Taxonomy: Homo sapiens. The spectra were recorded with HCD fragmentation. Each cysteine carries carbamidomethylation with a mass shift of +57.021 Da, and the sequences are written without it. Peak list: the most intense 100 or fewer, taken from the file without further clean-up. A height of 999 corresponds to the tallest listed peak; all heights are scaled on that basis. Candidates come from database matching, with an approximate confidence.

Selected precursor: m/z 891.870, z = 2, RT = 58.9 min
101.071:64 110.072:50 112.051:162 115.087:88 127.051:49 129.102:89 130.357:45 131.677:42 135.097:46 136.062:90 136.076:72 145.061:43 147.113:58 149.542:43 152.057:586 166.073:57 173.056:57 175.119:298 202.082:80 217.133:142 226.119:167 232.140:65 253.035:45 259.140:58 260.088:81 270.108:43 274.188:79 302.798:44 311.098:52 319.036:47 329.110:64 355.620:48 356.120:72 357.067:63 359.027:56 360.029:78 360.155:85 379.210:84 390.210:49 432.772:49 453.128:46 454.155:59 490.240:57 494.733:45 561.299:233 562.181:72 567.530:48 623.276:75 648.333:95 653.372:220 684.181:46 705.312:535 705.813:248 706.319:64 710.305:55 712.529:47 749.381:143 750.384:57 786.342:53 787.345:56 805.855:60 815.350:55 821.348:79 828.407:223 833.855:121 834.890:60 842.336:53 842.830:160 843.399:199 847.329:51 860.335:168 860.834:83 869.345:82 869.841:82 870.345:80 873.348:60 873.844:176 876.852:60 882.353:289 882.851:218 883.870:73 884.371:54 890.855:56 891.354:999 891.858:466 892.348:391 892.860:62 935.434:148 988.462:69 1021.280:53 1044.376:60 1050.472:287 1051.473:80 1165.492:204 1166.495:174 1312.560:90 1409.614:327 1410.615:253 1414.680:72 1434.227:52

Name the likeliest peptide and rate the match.
GDSNPFDDDATSGTEVR 99%

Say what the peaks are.
705.312: y13^2+, 1409.614: y13, 175.119: y1, 1050.472: y10, 1410.615: y13 13C, 705.813: y13^2+ 13C, 561.299: y5, 1165.492: y11, 1166.495: y11 13C, 935.434: y9, 749.381: y7, 648.333: y6, 1312.560: y12, 360.155: int PFD, 260.088: b3, 1051.473: y10 13C, 274.188: y2, 356.120: b4-18, 706.319: y13^2+ 13C2, 805.855: y15^2+, 454.155: b5-17, 750.384: y7 13C, 173.056: b2, 145.061: a2

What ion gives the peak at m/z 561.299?
The identity of the m/z 561.299 peak is y5: the last 5 residues (GTEVR), charge 1+.

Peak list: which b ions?
b2 and b3.

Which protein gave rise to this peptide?
Protein kinase C and casein kinase substrate in neurons protein 2 (PACSIN2, Q9UNF0), residues 414 to 430.